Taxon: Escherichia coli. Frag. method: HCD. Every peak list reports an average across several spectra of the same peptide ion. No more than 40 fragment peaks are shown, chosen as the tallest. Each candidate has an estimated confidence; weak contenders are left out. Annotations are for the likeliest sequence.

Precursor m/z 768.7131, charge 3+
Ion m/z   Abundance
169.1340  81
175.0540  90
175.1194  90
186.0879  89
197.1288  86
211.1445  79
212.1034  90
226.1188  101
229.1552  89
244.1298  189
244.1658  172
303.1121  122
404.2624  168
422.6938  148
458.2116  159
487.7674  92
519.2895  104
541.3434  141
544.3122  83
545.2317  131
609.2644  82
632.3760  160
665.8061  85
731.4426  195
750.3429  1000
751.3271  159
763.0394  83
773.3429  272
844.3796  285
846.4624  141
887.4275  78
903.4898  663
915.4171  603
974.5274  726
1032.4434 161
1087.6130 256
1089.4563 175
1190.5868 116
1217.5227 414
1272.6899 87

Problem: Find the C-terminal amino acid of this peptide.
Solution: It is lysine (K).

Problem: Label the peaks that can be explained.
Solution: 175.05 [int. C[Methyl]G], 186.09 [int. GQ], 303.11 [int. C[Methyl]GQ], 404.26 [y_3], 422.69 [b_8(2+)], 458.21 [b_9(2+)], 487.77 [y_9(2+)], 519.29 [y_4], 544.31 [y_10(2+)], 545.23 [b_5], 609.26 [b_12(2+)], 632.38 [y_5], 665.81 [b_13(2+)], 731.44 [y_6], 763.04 [precursor-NH3(3+)], 773.34 [b_7], 844.38 [b_8], 846.46 [y_7], 887.43 [a_9], 903.49 [y_8], 915.42 [b_9], 974.53 [y_9], 1032.44 [b_10], 1087.61 [y_10], 1089.46 [b_11], 1217.52 [b_12], 1272.69 [y_12]

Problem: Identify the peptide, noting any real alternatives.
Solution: TRGDDIDAAC[Methyl]GQLAGDVIDRTK
Probability correct: 99%

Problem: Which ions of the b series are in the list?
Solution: b5, b7, b8, b9, b10, b11, b12 and b13.